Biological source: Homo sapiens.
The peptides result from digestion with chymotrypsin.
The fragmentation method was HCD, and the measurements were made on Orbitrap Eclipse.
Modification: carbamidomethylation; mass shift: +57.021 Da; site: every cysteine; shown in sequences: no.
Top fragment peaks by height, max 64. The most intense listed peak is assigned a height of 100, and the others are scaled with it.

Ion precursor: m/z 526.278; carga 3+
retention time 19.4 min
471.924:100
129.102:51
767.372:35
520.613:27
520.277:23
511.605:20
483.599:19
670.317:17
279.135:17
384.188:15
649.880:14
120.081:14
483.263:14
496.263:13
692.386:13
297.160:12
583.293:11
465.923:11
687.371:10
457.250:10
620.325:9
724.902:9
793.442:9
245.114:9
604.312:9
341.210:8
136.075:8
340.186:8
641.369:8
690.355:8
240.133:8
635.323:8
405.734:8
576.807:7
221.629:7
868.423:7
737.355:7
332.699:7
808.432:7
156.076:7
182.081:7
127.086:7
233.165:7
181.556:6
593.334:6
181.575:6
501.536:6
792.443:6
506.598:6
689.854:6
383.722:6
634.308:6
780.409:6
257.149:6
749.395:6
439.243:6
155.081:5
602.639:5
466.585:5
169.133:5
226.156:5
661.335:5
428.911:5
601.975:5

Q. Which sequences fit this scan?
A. ERRAPVTPSSASRY - 99%

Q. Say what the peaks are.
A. 136.08 imm Y, 182.08 y1+, 221.63 b3++, 257.15 b4++, 297.16 b5-NH3++, 384.19 y7++, 405.73 b7++, 483.26 y13+++, 483.60 y13+++ isotope, 496.26 b4-NH3+, 520.28 p-H2O+++, 520.61 p-NH3+++, 576.81 b11++, 583.29 y5+, 620.33 b12++, 670.32 y6+, 689.85 b13-NH3++, 690.36 b13-NH3++ isotope, 692.39 b6-NH3+, 767.37 y7+, 792.44 b7-H2O+, 793.44 b7-NH3+, 868.42 y8+